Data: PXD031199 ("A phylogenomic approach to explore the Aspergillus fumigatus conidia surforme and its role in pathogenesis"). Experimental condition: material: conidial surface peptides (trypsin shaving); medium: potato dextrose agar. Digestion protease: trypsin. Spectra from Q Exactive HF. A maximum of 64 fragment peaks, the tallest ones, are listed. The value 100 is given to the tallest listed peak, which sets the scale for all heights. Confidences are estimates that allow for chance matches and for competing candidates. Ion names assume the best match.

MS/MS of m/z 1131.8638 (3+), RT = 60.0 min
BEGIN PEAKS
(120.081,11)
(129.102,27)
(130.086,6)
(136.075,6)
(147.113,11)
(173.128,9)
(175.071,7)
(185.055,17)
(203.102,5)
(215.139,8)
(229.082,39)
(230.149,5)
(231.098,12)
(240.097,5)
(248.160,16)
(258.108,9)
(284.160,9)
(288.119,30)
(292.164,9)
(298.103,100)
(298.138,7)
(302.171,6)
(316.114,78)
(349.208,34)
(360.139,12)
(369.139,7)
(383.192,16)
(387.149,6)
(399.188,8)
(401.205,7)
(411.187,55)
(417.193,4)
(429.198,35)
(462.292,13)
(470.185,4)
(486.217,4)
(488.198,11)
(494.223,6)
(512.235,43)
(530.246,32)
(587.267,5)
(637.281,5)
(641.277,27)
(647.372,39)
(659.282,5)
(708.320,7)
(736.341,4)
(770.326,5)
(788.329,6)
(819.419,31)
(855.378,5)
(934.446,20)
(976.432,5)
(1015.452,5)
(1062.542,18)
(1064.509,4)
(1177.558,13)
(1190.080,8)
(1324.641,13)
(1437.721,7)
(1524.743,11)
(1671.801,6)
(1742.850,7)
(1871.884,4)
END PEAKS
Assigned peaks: y1 at 147.11, y2 at 248.16, y3 at 349.21, y4 at 462.29, y6 at 647.37, y8 at 819.42, y9 at 934.45, y10 at 1062.54, y11 at 1177.56, y12 at 1324.64, y13 at 1437.72, y14 at 1524.74, y16 at 1742.85, y17 at 1871.88, y21^2+ at 1190.08, b2 at 229.08, b3 at 316.11, b4 at 429.20, b5 at 530.25, b6 at 659.28, b7 at 788.33, b9 at 1015.45, y1-H2O at 129.10, y1-NH3 at 130.09, y2-H2O at 230.15, y8-H2O^2+ at 401.21, b3-H2O at 298.10, b4-H2O at 411.19, b5-H2O at 512.24, b6-H2O at 641.28, b7-H2O at 770.33, a3 at 288.12, internal-TT at 203.10, internal-LT at 215.14, internal-TE at 231.10, internal-EQ-H2O at 240.10, internal-EQ at 258.11, internal-SLT-H2O at 284.16, internal-YK at 292.16, internal-SLT at 302.17, internal-TEE at 360.14, internal-EEQ-H2O at 369.14, internal-EEQ at 387.15, internal-EEQV at 486.22, internal-TEEQ at 488.20, imm F at 120.08, imm Y at 136.08
Leading candidate: (ac)-ADSLTEEQVSEYKEAFSLFDKDGDGQITTK
Match confidence: 99%
PTMs: acetylation on the N-terminus | Intensity explained: 88% | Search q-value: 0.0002